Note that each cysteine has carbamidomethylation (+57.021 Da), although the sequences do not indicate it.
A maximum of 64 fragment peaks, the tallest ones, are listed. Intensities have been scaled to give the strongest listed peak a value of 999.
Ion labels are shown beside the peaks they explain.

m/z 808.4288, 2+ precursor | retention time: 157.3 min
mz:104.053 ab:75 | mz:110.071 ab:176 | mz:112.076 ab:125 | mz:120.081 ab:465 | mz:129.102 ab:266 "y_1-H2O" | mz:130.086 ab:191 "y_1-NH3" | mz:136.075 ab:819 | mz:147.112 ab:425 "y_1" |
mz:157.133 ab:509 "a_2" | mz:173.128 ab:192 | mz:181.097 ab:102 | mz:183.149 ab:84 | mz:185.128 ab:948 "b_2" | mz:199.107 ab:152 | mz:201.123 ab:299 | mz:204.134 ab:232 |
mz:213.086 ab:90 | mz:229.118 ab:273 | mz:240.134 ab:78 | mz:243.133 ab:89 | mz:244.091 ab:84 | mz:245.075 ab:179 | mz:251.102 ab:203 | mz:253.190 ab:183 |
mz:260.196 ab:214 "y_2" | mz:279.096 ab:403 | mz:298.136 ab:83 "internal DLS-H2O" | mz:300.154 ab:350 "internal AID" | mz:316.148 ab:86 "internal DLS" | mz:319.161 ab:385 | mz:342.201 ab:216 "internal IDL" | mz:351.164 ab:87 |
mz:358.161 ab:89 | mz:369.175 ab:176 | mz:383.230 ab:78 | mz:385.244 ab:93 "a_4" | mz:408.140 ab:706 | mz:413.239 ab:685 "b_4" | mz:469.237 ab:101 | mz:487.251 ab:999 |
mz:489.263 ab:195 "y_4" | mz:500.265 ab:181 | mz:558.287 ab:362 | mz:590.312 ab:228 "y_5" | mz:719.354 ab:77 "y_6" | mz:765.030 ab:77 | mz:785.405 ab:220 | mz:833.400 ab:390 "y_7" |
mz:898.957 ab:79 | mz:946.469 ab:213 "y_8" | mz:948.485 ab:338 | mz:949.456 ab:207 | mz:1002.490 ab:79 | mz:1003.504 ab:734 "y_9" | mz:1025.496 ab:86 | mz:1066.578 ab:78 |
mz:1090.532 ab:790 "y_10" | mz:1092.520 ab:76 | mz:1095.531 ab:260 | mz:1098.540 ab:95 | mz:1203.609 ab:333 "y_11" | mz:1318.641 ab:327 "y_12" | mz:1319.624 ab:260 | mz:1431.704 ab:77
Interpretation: IAIDLSGINETNDLK, 0.99
Modified residues: none | Precursor mass error: -2.1 ppm | Bonds covered: 12 of 14 | Organism: Homo sapiens | Order not shown by the fragments: I1-A2, N12-D13

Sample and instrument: Sample origin: Homo sapiens. Sample conditions: material: colorectal tissue, microdissected cells (FFPE); clinical group: normal mucosa. Ion dissociation was performed by HCD.